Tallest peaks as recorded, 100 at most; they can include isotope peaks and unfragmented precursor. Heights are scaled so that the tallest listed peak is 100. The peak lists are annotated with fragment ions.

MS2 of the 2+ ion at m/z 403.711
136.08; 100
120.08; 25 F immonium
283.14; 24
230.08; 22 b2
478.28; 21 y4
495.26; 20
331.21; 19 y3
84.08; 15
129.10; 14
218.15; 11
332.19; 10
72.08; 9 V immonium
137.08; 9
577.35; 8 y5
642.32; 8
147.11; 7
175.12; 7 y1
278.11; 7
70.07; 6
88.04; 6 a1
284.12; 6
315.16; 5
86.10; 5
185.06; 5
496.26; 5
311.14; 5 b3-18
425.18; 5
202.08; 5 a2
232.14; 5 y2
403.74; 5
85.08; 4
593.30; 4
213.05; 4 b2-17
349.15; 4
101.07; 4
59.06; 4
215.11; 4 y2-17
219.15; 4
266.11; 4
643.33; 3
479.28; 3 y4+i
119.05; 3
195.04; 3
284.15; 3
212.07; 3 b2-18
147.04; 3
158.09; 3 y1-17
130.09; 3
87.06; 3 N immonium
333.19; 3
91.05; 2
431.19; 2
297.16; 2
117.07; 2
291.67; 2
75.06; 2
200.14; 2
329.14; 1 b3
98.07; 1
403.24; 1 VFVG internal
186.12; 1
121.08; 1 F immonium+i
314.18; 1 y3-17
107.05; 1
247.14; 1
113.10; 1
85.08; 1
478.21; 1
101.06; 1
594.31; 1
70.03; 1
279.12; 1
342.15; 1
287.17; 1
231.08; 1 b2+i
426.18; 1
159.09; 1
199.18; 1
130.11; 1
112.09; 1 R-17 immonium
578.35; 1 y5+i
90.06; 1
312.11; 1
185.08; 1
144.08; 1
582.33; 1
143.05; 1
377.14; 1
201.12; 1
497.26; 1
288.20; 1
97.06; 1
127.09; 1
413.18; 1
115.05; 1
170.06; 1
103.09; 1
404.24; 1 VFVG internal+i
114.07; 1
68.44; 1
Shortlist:
1. DNVFVGR | almost certain
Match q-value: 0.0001; Protein's organism: Chlamydomonas reinhardtii; Residues whose order the peaks leave open: D1-N2

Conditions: Species sampled: Chlamydomonas reinhardtii. Sample conditions: material: soluble secretome of mating gametes; extract: SDS-PAGE gel slice, tryptic digest. Protease used: trypsin. What were the spectra measured on? Orbitrap Fusion.